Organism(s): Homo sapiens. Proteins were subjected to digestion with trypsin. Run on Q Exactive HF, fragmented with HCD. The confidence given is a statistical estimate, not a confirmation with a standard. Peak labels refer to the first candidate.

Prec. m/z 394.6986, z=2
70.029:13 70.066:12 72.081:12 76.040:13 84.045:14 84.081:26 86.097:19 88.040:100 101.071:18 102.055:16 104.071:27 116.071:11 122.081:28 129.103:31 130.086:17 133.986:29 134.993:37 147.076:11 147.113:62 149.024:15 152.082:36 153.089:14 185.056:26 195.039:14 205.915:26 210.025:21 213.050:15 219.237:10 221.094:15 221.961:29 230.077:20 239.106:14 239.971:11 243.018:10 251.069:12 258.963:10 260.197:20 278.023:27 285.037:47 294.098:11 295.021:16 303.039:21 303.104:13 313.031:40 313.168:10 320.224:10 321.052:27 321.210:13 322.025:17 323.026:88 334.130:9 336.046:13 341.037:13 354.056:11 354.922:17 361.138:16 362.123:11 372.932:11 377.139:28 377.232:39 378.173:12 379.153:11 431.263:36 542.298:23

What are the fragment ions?
m/z 84.045: immonium Q-NH3
m/z 84.081: immonium K-NH3
m/z 86.097: immonium L/I
m/z 88.040: a1+
m/z 101.071: immonium Q
m/z 129.103: y1-H2O+
m/z 130.086: y1-NH3+
m/z 147.113: y1+
m/z 213.050: b2-NH3+
m/z 230.077: b2+
m/z 260.197: y2+
m/z 431.263: y4+
m/z 542.298: y5-NH3+

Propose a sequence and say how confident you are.
* DNQGNLK (prob. 0.95)

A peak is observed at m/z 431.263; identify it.
The peak at m/z 431.263 belongs to y4+, i.e. the last 4 residues (GNLK), charge 1+.